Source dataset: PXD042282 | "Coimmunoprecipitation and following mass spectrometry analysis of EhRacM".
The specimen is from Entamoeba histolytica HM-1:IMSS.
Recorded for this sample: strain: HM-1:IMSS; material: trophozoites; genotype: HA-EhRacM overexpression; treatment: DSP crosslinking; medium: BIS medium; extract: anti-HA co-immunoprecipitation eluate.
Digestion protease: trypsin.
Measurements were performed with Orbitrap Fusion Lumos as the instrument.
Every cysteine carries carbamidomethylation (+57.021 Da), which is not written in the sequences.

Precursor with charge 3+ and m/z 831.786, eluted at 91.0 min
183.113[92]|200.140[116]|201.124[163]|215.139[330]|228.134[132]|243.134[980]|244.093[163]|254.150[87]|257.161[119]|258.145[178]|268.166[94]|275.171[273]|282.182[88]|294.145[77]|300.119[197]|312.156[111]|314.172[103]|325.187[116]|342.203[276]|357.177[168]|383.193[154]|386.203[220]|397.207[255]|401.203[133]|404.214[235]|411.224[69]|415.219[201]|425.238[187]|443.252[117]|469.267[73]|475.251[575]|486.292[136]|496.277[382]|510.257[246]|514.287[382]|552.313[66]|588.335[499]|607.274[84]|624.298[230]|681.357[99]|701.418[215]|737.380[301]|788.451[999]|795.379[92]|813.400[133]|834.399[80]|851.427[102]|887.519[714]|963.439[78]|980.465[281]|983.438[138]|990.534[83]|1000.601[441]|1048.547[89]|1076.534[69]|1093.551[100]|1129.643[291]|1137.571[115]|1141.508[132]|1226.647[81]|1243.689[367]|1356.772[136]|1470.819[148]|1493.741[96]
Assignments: y2 +QK = 275.171 | y3 +E = 404.214 | y4 +A = 475.251 | y5 +I = 588.335 | y6 +I = 701.418 | y7 +S = 788.451 | y8 +V = 887.519 | y9 +L = 1000.601 | y10 +E = 1129.643 | y11 +N = 1243.689 | y12 +L = 1356.772 | y13 +N = 1470.819 | y18^2+ = 990.534 | b2 +LE = 243.134 | b3 +V = 342.203 | b4 +T = 443.252 | b5 +A = 514.287 | b8 +PDS = 813.400 | b11 +PIN = 1137.571 | b14 +LNE = 1493.741 | y2-H2O = 257.161 | y2-NH3 = 258.145 | y3-H2O = 386.203 | b4-H2O = 425.238 | b5-H2O = 496.277 | a2 = 215.139 | a5 = 486.292 | internal VT-H2O = 183.113 | internal IN-CO = 200.140 | internal VT = 201.124 | internal IN = 228.134 | internal NE = 244.093 | internal PDS = 300.119 | internal IAE = 314.172 | internal PIN = 325.187 | internal LNE = 357.177 | internal EVTA = 401.203 | internal PDSPI = 510.257 | internal PINLN = 552.313 | internal PDSPIN = 624.298 | internal PINLNE = 681.357
Top candidate: LEVTAPDSPINLNELVSIIAEQK - almost certain, 99%
Modifications: none
Chemical formula: C110H185N27O38
Calculated monoisotopic mass: 2492.3374 Da
Intensity explained: 79%
Cleavages seen: 17 of 22
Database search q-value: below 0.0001
Precursor neutral mass: 2492.336 Da
Stretches of unproven order: L1-E2, P6-S8, P9-I10, Q22-K23